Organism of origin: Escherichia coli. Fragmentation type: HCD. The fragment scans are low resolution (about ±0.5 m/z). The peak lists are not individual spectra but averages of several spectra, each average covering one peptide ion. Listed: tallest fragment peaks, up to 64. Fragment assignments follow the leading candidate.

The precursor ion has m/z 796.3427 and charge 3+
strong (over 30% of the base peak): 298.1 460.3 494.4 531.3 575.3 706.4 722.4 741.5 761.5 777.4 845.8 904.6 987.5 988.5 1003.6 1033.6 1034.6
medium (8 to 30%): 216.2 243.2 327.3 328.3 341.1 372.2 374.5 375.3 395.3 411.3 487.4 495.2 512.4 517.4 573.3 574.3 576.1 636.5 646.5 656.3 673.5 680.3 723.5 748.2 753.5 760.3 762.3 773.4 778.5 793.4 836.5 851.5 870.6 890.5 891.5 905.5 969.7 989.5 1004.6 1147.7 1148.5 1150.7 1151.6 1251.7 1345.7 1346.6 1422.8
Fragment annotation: 375.3 is y3 | 575.3 is y5 | 706.4 is y6 | 777.4 is y7 | 890.5 is y8 | 987.5 is y9 | 494.4 is y9²⁺ | 1147.7 is y10 | 574.3 is y10²⁺ | 1345.7 is y12 | 673.5 is y12²⁺ | 760.3 is y7-NH3 | 1033.6 is b19-H2O²⁺ | 216.2 is a2 | 778.5 is y7 13C | 988.5 is y9 13C | 1148.5 is y10 13C | 1346.6 is y12 13C
Best match: ENSM(ox)AC(cam)VSFPTC(cam)PLAMAEAER [90%]
PTMs: oxidation on M4, carbamidomethylation on C6 and carbamidomethylation on C12; Explained intensity: 34%; Cleavages seen: 8 of 20; Species: Escherichia coli; Stretches of unproven order: E1-F9, P10-T11, A17-E18, A19-R21